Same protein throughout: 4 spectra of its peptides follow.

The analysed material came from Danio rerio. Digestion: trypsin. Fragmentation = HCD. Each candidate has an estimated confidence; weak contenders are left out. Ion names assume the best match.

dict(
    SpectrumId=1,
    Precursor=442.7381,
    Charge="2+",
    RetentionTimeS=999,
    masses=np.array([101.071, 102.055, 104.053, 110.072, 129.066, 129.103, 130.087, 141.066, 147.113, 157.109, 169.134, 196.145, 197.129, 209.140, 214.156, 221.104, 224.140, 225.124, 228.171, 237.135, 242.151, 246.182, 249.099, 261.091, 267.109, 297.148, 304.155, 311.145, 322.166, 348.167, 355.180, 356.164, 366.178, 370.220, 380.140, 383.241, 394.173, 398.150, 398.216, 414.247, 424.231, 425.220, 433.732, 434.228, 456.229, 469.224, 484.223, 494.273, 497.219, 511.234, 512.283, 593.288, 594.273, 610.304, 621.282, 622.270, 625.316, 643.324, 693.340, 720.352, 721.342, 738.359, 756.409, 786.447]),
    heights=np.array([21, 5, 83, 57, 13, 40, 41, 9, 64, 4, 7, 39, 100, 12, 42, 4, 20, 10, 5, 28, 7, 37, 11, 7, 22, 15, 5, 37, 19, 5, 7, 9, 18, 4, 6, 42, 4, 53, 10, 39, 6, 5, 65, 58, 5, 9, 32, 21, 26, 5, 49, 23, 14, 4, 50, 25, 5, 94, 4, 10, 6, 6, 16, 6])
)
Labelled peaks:
147.113: y(1)
246.182: y(2)
383.241: y(3)
512.283: y(4)
643.324: y(5)
322.166: y(5)++
756.409: y(6)
242.151: b(2)
738.359: b(6)
129.103: y(1)-H2O
130.087: y(1)-NH3
228.171: y(2)-H2O
494.273: y(4)-H2O
625.316: y(5)-H2O
224.140: b(2)-H2O
225.124: b(2)-NH3
355.180: b(3)-H2O
356.164: b(3)-NH3
484.223: b(4)-H2O
621.282: b(5)-H2O
622.270: b(5)-NH3
311.145: b(5)-H2O++
720.352: b(6)-H2O
721.342: b(6)-NH3
101.071: a(1)
214.156: a(2)
433.732: precursor-H2O++
434.228: precursor-NH3++
209.140: internal HV-CO
237.135: internal HV
249.099: internal EH-H2O
261.091: internal ME
267.109: internal EH
348.167: internal EHV-H2O
366.178: internal EHV
380.140: internal MEH-H2O
398.150: internal MEH
497.219: internal MEHV
511.234: internal LMEH
102.055: Imm-E
104.053: Imm-M
110.072: Imm-H
Best candidate: QLMEHVK
ID confidence: 99%
Also possible: none close

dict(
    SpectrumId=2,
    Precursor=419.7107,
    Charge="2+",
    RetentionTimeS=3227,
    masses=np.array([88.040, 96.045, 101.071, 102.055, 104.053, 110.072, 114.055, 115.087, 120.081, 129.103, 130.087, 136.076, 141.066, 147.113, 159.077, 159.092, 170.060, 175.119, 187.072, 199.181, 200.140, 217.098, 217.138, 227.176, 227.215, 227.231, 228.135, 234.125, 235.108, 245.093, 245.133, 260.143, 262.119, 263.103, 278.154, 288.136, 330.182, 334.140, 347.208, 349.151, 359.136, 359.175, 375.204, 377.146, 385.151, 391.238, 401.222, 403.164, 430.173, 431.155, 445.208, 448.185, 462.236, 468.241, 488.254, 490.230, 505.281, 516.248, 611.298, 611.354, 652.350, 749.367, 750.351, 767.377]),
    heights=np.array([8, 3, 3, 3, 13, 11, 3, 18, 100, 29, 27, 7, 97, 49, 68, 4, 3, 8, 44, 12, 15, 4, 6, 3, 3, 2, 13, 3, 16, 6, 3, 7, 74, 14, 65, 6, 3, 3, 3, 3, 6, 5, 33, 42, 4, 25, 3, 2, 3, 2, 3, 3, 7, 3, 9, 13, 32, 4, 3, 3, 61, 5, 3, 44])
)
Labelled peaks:
147.113: y(1)
278.154: y(2)
391.238: y(3)
505.281: y(4)
652.350: y(5)
767.377: y(6)
187.072: b(2)
334.140: b(3)
448.185: b(4)
129.103: y(1)-H2O
130.087: y(1)-NH3
260.143: y(2)-H2O
488.254: y(4)-NH3
749.367: y(6)-H2O
750.351: y(6)-NH3
430.173: b(4)-H2O
431.155: b(4)-NH3
159.077: a(2)
200.140: internal NI-CO
217.138: internal IM-CO
228.135: internal NI
234.125: internal FN-CO
235.108: internal DF-CO
245.133: internal IM
262.119: internal FN
263.103: internal DF
359.175: internal NIM
375.204: internal FNI
377.146: internal DFN
490.230: internal DFNI
88.040: Imm-D
104.053: Imm-M
120.081: Imm-F
Best candidate: ADFNIMK
ID confidence: 99%
Also possible: none close

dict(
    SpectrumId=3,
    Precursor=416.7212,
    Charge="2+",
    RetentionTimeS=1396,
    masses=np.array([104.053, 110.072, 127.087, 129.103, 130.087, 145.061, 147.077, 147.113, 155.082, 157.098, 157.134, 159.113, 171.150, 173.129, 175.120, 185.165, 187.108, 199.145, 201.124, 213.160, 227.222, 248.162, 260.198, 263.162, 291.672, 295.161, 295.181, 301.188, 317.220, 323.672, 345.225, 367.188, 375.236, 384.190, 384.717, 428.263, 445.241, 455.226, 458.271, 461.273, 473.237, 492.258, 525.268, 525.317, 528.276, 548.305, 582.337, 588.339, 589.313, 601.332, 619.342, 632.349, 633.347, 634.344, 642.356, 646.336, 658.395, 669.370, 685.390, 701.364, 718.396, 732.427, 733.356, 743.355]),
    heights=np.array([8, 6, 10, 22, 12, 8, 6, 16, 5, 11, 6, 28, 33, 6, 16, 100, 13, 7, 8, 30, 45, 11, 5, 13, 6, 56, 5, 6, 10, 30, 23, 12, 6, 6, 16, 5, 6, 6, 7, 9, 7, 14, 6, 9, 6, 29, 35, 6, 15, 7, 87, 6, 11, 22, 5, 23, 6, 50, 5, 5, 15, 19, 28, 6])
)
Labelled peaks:
175.120: y(1)
345.225: y(3)
492.258: y(4)
589.313: y(5)
295.161: y(5)++
646.336: y(6)
323.672: y(6)++
367.188: y(7)++
187.108: b(2)
428.263: y(4)-CH4SO
525.317: y(5)-CH4SO
263.162: y(5)-CH4SO++
582.337: y(6)-CH4SO
291.672: y(6)-CH4SO++
669.370: y(7)-CH4SO
159.113: a(2)
104.053: Imm-M
Best candidate: VSGPM(ox)GIR
ID confidence: 99%
Also possible: none close

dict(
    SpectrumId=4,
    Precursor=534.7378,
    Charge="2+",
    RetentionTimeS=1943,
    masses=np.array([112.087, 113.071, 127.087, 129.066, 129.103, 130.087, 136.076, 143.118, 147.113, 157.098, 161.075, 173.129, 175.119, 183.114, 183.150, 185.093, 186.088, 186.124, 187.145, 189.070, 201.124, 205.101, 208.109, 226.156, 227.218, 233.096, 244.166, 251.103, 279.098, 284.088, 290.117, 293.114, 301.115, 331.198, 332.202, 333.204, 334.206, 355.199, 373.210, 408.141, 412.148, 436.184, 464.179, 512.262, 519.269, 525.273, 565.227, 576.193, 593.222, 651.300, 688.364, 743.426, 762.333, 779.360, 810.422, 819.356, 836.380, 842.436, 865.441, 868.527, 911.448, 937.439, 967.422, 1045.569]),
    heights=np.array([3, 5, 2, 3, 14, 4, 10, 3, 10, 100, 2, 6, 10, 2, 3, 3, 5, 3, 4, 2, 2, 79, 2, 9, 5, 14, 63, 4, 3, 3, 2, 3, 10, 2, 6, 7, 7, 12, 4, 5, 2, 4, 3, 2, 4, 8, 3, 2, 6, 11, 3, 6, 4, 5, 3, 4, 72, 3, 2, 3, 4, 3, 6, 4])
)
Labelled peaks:
147.113: y(1)
244.166: y(2)
373.210: y(3)
651.300: y(5)
779.360: y(6)
836.380: y(7)
967.422: y(8)
233.096: b(2)
290.117: b(3)
129.103: y(1)-H2O
130.087: y(1)-NH3
226.156: y(2)-H2O
355.199: y(3)-H2O
762.333: y(6)-NH3
819.356: y(7)-NH3
205.101: a(2)
161.075: internal MG-CO
186.088: internal GQ
189.070: internal MG
251.103: internal DY-CO
279.098: internal DY
293.114: internal YE
301.115: internal GQD
408.141: internal DYE
464.179: internal GQDY
136.076: Imm-Y
Best candidate: TMGQDYEPK
ID confidence: 99%
Also possible: none close

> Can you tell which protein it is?
Piwi-like protein 1 (piwil1, Q8UVX0).

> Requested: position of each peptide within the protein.
QLMEHVK (93-99), ADFNIMK (395-401), VSGPMGIR (515-522), TMGQDYEPK (723-731).

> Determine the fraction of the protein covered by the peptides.
The protein has 858 residues and they cover 31 of them (4%).